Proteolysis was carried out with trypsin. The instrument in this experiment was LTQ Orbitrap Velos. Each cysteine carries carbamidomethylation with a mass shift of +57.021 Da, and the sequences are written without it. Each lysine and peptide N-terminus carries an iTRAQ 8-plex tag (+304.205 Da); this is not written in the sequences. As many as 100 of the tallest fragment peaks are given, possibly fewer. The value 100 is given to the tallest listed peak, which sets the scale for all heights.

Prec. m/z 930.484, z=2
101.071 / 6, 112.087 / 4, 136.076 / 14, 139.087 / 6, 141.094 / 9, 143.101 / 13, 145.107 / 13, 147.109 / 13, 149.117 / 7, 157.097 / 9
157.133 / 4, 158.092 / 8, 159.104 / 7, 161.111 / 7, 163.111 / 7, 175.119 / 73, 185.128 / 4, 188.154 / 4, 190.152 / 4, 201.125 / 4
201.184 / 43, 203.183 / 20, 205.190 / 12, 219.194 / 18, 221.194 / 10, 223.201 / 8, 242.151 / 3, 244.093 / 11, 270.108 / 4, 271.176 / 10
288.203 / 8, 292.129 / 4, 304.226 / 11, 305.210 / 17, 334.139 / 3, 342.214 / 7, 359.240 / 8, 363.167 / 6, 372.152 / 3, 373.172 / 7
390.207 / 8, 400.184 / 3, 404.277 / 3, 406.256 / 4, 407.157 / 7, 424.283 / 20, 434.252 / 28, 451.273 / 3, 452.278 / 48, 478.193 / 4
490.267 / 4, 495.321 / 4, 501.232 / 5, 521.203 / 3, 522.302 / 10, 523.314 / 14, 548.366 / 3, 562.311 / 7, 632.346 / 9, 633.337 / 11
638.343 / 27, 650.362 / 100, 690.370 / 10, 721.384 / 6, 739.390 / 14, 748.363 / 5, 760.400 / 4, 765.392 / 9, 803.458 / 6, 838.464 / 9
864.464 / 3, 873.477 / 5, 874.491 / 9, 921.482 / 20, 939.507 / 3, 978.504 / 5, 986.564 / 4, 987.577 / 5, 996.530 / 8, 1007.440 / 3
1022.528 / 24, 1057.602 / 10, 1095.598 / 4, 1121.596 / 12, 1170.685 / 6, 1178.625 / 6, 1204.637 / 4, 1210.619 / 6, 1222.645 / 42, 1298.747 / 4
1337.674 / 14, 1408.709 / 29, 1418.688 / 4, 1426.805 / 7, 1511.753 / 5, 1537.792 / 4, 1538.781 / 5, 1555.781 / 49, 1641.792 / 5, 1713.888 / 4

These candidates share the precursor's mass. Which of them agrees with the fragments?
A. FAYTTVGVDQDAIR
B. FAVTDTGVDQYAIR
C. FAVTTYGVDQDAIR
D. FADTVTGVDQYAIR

Option D. Matched b and y ions per candidate: 7 for A, 18 for B, 7 for C and 22 for D.

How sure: very likely, 90%
Labelled peaks:
mz,ion
175.119,y1
288.203,y2
359.240,y3
522.302,y4
650.362,y5
765.392,y6
864.464,y7
921.482,y8
1022.528,y9
1121.596,y10
1222.645,y11
1337.674,y12
1408.709,y13
452.278,b1
523.314,b2
638.343,b3
739.390,b4
838.464,b5
939.507,b6
996.530,b7
1095.598,b8
1210.619,b9
158.092,y1-NH3
271.176,y2-NH3
342.214,y3-NH3
633.337,y5-NH3
748.363,y6-NH3
1204.637,y11-H2O
721.384,b4-H2O
1555.781,b12-NH3
424.283,a1
495.321,a2
157.097,GV internal
157.133,AI-CO internal
185.128,AI internal
201.125,TV internal
244.093,DQ internal
292.129,QY internal
363.167,QYA internal
373.172,TGVD internal
400.184,GVDQ internal
407.157,DQY internal
478.193,DQYA internal
101.071,imm(Q)
112.087,imm(R-NH3)
136.076,imm(Y)
305.210,whole tag